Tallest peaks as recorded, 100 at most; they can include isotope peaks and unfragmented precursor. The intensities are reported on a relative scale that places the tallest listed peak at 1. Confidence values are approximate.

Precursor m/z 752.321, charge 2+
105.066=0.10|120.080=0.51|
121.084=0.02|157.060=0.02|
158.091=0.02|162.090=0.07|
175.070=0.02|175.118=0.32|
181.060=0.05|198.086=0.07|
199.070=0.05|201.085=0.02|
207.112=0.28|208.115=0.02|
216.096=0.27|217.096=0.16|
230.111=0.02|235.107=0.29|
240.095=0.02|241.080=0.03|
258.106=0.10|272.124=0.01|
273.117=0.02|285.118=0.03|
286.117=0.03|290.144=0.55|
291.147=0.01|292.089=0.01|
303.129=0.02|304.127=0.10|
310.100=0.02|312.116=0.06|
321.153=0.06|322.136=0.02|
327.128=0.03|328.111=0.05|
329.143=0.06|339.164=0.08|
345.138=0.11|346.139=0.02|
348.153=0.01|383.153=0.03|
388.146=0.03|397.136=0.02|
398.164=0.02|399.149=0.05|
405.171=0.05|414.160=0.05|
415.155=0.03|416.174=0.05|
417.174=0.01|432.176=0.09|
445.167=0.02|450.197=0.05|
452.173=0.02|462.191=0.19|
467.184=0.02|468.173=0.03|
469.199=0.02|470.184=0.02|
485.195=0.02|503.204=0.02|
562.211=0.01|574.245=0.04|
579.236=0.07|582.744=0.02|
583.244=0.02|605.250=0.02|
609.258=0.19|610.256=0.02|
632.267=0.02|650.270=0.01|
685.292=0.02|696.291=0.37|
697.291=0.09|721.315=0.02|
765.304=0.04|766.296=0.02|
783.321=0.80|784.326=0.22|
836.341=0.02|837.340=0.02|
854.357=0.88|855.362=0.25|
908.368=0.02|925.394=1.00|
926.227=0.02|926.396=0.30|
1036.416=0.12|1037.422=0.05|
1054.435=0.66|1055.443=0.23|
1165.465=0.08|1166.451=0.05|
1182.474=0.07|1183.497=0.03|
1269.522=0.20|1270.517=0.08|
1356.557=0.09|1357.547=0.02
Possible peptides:
- FSSQEAASSFGDDR (near certain, 99%)
Mods: none
Calculated mass: 1502.6274 Da
Explained intensity: 88%
Backbone bonds with an ion: 13 of 13
Taxon: Mus musculus
Precursor neutral mass: 1502.627 Da
Residues the ladder does not order: none
Assignments:
120.080 imm. F
121.084 imm. F M+1
157.060 internal SS-H2O
158.091 y1-NH3
175.070 internal SS
175.118 y1
198.086 internal SQ-H2O
201.085 internal EA
207.112 a2
208.115 a2 M+1
216.096 internal SQ
217.096 b2-H2O
230.111 internal AAS
235.107 b2
240.095 internal QE-H2O
258.106 internal QE
272.124 internal EAA
273.117 y2-NH3
285.118 internal SSQ-H2O
290.144 y2
291.147 y2 M+1
303.129 internal SSQ
304.127 b3-H2O
322.136 b3
327.128 internal SQE-H2O
329.143 internal QEA
345.138 internal SQE
346.139 internal SQE M+1
388.146 y3-NH3
405.171 y3
416.174 internal SQEA
417.174 internal SQEA M+1
445.167 y4-NH3
450.197 b4
462.191 y4
562.211 b5-NH3
579.236 b5
582.744 y11-H2O²⁺
583.244 y11-H2O²⁺ M+1
609.258 y5
610.256 y5 M+1
632.267 b6-H2O
650.270 b6
696.291 y6
697.291 y6 M+1
721.315 b7
765.304 y7-H2O
766.296 y7-NH3
783.321 y7
784.326 y7 M+1
836.341 y8-H2O
837.340 y8-H2O M+1
854.357 y8
855.362 y8 M+1
908.368 y9-NH3
925.394 y9
926.396 y9 M+1
1036.416 y10-H2O
1037.422 y10-H2O M+1
1054.435 y10
1055.443 y10 M+1
1165.465 y11-NH3
1269.522 y12
1270.517 y12 M+1
1356.557 y13

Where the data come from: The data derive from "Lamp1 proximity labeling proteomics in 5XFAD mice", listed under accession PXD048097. Sample organism: Mus musculus. Sample conditions: treatment: proximity labeling with Lamp1 bait. The proteins underwent trypsin digestion. Spectra from Q Exactive, fragmentation method HCD.